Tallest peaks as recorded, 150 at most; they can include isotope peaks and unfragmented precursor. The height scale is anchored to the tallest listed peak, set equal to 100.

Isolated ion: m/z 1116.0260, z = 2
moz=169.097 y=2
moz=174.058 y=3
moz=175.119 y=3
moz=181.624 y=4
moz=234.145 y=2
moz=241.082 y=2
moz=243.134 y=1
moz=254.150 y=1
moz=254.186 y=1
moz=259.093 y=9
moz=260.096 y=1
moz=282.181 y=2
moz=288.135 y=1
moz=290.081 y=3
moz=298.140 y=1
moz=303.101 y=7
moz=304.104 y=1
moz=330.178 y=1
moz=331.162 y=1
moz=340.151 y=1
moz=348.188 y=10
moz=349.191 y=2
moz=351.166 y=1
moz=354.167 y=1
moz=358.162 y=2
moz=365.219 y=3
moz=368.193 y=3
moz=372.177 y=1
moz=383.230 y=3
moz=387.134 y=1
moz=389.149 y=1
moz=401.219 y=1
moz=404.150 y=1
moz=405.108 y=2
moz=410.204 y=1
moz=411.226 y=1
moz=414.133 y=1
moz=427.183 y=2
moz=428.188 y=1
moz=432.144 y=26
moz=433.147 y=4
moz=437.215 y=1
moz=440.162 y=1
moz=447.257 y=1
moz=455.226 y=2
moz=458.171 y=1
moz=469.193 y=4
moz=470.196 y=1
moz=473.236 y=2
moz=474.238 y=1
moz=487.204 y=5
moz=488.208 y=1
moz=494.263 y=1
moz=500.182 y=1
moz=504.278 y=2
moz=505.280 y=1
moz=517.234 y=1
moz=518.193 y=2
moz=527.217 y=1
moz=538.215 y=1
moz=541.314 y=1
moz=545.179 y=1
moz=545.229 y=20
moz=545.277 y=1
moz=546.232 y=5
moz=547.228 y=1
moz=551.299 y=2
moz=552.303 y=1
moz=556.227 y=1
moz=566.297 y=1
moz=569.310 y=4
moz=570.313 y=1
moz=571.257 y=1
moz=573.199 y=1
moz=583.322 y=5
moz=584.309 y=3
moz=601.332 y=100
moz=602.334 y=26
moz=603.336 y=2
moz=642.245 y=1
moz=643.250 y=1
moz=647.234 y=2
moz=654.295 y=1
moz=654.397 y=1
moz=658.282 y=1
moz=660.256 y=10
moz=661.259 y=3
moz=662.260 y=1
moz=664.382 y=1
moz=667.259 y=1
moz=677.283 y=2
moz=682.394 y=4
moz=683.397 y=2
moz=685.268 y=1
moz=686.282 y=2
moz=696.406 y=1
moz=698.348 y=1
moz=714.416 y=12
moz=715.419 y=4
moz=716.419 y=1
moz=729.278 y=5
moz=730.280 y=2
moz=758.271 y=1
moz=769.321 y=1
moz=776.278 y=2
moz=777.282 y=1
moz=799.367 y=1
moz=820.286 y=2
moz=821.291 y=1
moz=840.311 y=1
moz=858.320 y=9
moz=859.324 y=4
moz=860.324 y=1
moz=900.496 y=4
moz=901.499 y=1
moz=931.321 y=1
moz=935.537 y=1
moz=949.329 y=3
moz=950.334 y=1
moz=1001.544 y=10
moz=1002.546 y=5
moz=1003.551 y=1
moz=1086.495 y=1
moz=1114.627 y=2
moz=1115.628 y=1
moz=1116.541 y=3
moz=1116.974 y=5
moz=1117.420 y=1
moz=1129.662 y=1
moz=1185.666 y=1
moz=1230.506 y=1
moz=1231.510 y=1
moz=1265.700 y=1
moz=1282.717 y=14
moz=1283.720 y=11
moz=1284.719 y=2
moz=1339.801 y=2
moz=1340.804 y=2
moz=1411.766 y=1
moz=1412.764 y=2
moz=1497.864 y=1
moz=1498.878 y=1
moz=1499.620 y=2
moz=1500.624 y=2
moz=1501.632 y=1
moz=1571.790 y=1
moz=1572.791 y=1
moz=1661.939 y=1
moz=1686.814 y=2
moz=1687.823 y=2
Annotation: y2 234.145, y3 348.188, y4 447.257, y5 504.278, y6 601.332, y7 714.416, y8 900.496, y9 1001.544, y11 1185.666, y12 1282.717, y13 1411.766, y14 1571.790, y15 1686.814, b1 174.058, b2 303.101, b3 432.144, b4 545.229, b5 660.256, b6 820.286, b7 949.329, b10 1230.506, y3-H2O 330.178, y3-NH3 331.162, y6-H2O 583.322, y6-NH3 584.309, y7-H2O 696.406, y12-NH3 1265.700, b3-H2O 414.133, b4-H2O 527.217, b5-H2O 642.245, b7-H2O 931.321, b12-H2O 1499.620, a3 404.150, a4 517.234, internal PA 169.097, internal EE-H2O 241.082, internal EL 243.134, internal PGV 254.150, internal EE 259.093, internal PAI 282.181, internal TW 288.135, internal C(+57.02)E 290.081, internal EPA 298.140, internal ELD-H2O 340.151, internal EEL-H2O 354.167, internal ELD 358.162, internal PGVN 368.193, internal EEL 372.177, internal PAIT 383.230, internal C(+57.02)EP 387.134, internal LDC(+57.02) 389.149, internal ITW 401.219, internal DC(+57.02)E 405.108, internal EPAI 411.226, internal PGVNS 455.226, internal C(+57.02)EPA 458.171, internal EELD 487.204, internal ELDC(+57.02) 518.193, internal PAITW 569.310, internal PAITWI 682.394, internal EE M+1 260.096, b2 M+1 304.104, y3 M+1 349.191, b3 M+1 433.147, internal EELD M+1 488.208, y5 M+1 505.280, b4 M+1 546.232, internal PAITW M+1 570.313, y6 M+1 602.334, y6 M+2 603.336, b5-H2O M+1 643.250, b5 M+1 661.259, b5 M+2 662.260, internal PAITWI M+1 683.397, y7 M+1 715.419, y7 M+2 716.419, b6 M+1 821.291, y8 M+1 901.499, b7 M+1 950.334, y9 M+1 1002.546, y9 M+2 1003.551, b10 M+1 1231.510, y12 M+1 1283.720, y12 M+2 1284.719, y13 M+1 1412.764, b12-H2O M+1 1500.624, b12-H2O M+2 1501.632, y14 M+1 1572.791, y15 M+1 1687.823
Sequences that fit:
* (+42.01)-MEELDC(+57.02)EPAITWIPGVNSK - 99%
Formula: C97H151N23O33S2; Calculated monoisotopic mass: 2230.0286 Da; Explained intensity: 81%; Bond coverage: 16 of 18; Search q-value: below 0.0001; Order not shown by the fragments: A9-I10, S18-K19

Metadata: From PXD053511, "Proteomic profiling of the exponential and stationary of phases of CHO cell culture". The sample comes from Cricetulus griseus. Sample details: strain: CHO-K1GS (non-antibody producing); material: cell pellet; medium: CD FortiCHO with 4 mM L-glutamine; treatment: cycloheximide before harvest; dose: 100 µg/ml for 5 min; time: 96 h (exponential phase). Proteins were subjected to digestion with trypsin. These are HCD spectra acquired on Orbitrap Eclipse.